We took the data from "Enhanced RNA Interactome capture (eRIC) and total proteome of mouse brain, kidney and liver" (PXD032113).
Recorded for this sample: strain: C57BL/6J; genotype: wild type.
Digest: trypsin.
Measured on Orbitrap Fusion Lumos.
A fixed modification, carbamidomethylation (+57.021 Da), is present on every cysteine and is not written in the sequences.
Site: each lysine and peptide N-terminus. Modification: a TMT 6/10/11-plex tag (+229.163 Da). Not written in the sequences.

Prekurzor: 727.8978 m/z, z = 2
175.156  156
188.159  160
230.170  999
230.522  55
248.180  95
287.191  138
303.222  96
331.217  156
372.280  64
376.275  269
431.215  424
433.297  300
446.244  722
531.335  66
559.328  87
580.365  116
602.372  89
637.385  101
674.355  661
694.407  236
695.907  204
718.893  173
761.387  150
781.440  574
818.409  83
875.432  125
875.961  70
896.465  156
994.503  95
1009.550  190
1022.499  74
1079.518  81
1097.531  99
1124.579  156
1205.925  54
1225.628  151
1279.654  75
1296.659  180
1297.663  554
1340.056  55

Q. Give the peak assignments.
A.
ion	m/z
y1 +K	376.275
y2 +G	433.297
y3 +F	580.365
y4 +G	637.385
y5 +G	694.407
y6 +S	781.440
y7 +D	896.465
y8 +L	1009.550
y9 +D	1124.579
b1 +T	331.217
b2 +D	446.244
b3 +L	559.328
b4 +D	674.355
b5 +S	761.387
b6 +G	818.409
b7 +G	875.432
b8 +F	1022.499
b9 +G	1079.518
a1	303.222
a3	531.335
a8	994.503
parent-18^2	718.893
cleaved tag	230.170

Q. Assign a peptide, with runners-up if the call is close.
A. TDLDSGGFGK, very high

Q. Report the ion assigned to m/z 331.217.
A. m/z 331.217 = b1; the first residue (T), charge 1+.

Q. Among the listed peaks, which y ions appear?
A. y1, y2, y3, y4, y5, y6, y7, y8 and y9.

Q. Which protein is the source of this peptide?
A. Receptor-interacting serine/threonine-protein kinase 1 (Ripk1, Q60855), residues 21 to 30.

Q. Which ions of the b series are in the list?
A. b1, b2, b3, b4, b5, b6, b7, b8 and b9.